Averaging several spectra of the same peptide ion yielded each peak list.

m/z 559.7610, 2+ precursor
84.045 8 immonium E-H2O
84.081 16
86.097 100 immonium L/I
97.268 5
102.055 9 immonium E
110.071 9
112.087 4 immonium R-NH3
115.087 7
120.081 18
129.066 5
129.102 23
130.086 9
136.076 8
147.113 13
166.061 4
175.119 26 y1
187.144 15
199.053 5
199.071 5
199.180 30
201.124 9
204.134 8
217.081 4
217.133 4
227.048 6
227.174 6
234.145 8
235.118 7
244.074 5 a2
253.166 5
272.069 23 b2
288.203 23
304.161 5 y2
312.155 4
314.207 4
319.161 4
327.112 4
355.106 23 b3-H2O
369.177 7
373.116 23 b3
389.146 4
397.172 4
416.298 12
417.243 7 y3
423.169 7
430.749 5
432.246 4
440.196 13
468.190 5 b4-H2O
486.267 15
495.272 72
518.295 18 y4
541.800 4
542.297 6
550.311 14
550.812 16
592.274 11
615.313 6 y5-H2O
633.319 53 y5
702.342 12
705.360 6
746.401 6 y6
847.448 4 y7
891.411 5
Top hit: C(pyrocam)QTIDTLER, very strong
Protein: Hemolysin expression-modulating protein Hha (hha, P0ACE3)
Taxon: Escherichia coli
Order not shown by the fragments: C1-Q2

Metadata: The sample analysed here came from Escherichia coli. Fragmented by HCD.